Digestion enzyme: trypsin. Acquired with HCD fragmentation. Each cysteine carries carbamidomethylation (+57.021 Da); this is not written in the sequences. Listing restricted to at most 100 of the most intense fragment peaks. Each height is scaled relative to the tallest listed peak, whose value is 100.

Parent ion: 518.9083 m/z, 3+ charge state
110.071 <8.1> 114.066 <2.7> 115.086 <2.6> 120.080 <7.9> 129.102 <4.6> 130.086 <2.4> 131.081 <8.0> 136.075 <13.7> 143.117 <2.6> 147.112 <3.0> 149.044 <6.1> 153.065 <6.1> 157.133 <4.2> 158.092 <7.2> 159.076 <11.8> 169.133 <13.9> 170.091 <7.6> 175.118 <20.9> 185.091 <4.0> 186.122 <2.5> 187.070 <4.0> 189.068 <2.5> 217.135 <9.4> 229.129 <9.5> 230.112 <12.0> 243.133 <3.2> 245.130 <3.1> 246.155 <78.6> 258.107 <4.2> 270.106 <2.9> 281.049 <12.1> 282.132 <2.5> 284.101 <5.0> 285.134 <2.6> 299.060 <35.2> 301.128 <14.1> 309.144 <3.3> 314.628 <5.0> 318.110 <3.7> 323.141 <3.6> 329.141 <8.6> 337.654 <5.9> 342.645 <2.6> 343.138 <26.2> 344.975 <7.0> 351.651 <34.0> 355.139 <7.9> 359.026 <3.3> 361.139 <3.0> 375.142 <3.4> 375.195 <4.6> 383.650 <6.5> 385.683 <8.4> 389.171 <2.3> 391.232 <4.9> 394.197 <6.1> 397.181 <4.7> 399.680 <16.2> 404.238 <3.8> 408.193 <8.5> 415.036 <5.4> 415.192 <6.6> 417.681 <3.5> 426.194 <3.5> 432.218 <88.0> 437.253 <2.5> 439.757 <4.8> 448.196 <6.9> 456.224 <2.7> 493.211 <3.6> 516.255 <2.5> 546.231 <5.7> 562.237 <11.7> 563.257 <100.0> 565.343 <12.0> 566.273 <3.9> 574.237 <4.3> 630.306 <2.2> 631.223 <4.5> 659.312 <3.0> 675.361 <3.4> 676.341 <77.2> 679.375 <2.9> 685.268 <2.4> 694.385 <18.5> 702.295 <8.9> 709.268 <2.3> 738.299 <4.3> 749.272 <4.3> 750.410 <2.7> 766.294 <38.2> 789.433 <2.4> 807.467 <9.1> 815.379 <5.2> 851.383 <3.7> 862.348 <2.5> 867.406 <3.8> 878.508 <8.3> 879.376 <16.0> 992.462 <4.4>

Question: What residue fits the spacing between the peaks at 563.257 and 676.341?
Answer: The observed gap, 113.084, agrees with the residue mass of leucine or isoleucine (L/I), 113.084.

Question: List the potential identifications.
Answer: YHFNM(+15.99)GLLMGEAR
Estimated confidence: confident

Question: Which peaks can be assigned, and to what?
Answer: immonium H = 110.07 | immonium F = 120.08 | immonium Y = 136.08 | y1-NH3+ = 158.09 | internal-GE-CO = 159.08 | y1+ = 175.12 | internal-GE = 187.07 | internal-MG = 189.07 | internal-LM-CO = 217.14 | y2-NH3+ = 229.13 | internal-LM = 245.13 | y2+ = 246.16 | internal-GEA = 258.11 | y5++ = 282.13 | internal-HF = 285.13 | b2+ = 301.13 | internal-MGE = 318.11 | b5++ = 355.14 | y3+ = 375.20 | b6++ = 383.65 | y4-NH3+ = 415.19 | y4+ = 432.22 | b3+ = 448.20 | y5-NH3+ = 546.23 | b4+ = 562.24 | y5+ = 563.26 | y6-NH3+ = 659.31 | y6+ = 676.34 | b6-CH4SO+ = 702.30 | b5+ = 709.27 | a6+ = 738.30 | b6-NH3+ = 749.27 | b6+ = 766.29 | b7-CH4SO+ = 815.38 | a7+ = 851.38 | b7-NH3+ = 862.35 | b7+ = 879.38 | b8+ = 992.46

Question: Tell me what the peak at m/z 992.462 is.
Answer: Peak at m/z 992.462, assigned b8+: the first 8 residues (YHFNMGLL), charge 1+.

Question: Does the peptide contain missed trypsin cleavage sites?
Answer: There are none.

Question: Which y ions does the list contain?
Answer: y1, y2, y3, y4, y5 and y6.

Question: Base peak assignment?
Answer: The ion y5+ accounts for m/z 563.257: the last 5 residues (MGEAR), charge 1+.